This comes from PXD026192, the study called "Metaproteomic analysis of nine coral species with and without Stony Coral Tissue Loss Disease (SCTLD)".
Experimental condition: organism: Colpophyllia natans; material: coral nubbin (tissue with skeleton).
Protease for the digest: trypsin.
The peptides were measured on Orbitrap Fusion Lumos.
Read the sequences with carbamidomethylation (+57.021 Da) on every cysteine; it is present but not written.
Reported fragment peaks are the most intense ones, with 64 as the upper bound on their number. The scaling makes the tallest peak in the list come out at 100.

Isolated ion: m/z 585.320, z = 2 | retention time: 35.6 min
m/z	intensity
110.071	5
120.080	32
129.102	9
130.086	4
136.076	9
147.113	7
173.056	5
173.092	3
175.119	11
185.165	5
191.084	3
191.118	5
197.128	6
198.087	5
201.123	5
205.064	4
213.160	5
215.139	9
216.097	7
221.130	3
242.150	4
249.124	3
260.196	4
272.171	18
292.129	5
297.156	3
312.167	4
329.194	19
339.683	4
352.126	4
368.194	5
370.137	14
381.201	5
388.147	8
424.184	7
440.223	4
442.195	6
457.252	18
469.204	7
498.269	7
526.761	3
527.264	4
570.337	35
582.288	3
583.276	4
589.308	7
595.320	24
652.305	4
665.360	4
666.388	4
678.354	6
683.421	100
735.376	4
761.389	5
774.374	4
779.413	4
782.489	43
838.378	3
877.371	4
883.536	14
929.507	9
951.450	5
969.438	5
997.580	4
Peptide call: GN[+0.9840]NTVLLQGPR
Estimated confidence: 98%
Modifications: deamidation on N2; Chemical formula: C49H84N16O17; Matched intensity: 58%; Observed mass: 1168.625 Da; Order not shown by the fragments: G1-N2
Ions assigned: 175.119 is y1 +R, 272.171 is y2 +P, 329.194 is y3 +G, 457.252 is y4 +Q, 570.337 is y5 +L, 683.421 is y6 +L, 782.489 is y7 +V, 883.536 is y8 +T, 997.580 is y9 +N, 173.056 is b2 +GN[+0.9840], 388.147 is b4 +NT, 312.167 is y3-NH3, 440.223 is y4-NH3, 666.388 is y6-NH3, 370.137 is b4-H2O, 469.204 is b5-H2O, 582.288 is b6-H2O, 583.276 is b6-NH3, 185.165 is internal VL-CO, 198.087 is internal NT-H2O, 201.123 is internal TV, 213.160 is internal VL, 216.097 is internal NT, 242.150 is internal LQ